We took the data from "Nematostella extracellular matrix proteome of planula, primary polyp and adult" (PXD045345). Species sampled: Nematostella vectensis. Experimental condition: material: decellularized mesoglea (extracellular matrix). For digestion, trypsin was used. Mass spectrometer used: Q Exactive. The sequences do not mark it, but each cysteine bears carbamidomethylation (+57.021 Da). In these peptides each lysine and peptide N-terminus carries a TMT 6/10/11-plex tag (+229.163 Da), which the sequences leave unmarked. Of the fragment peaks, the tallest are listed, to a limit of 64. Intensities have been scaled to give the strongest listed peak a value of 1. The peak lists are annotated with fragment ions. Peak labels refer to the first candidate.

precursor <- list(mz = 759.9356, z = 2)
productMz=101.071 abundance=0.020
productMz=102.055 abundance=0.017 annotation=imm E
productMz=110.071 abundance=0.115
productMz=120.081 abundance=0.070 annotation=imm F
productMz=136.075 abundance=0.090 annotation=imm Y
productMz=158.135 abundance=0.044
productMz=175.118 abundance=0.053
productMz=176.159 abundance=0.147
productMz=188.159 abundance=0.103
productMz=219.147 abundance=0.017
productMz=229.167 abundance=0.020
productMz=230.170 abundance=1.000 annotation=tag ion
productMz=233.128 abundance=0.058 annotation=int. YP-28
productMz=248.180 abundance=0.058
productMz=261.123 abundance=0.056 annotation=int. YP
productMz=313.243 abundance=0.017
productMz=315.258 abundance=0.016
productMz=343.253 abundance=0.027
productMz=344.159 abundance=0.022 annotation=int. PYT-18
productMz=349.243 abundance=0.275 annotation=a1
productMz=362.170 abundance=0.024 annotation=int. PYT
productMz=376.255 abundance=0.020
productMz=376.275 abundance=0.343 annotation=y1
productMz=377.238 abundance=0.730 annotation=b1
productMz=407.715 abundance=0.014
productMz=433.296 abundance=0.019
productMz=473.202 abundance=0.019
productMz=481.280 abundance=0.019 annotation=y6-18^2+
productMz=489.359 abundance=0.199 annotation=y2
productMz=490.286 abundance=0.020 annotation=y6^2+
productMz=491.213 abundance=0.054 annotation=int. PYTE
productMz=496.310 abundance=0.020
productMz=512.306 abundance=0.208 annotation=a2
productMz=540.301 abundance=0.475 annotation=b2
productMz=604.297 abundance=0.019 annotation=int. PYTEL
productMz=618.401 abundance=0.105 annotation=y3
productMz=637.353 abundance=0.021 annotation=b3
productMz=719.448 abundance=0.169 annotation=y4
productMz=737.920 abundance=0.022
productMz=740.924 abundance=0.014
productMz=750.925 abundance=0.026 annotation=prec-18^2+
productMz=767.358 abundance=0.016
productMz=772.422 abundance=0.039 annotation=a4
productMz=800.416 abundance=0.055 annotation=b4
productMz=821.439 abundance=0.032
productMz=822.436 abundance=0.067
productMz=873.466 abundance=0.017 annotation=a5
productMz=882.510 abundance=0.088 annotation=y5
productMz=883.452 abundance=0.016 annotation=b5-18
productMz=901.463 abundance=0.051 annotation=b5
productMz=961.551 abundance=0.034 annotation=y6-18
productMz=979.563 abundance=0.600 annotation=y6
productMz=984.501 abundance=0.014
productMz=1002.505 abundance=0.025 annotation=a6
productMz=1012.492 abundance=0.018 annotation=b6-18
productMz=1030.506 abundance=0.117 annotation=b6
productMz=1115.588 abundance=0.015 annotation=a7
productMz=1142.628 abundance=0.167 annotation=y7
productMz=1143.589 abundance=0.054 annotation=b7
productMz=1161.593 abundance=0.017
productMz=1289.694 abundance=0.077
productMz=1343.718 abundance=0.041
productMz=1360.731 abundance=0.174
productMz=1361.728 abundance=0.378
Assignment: FYPYTELK
Posterior probability: 0.99
Formula: C69[13C]8H113N11[15N]2O18 | Monoisotopic mass: 1517.8536 Da | Error: +2.0 ppm | Bonds covered: 7 of 7 | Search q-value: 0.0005 | Protein match: HP domain-containing protein (NEMVEDRAFT_v1g203827, A7RY13) | Position in protein: 835-842 | Organism: Nematostella vectensis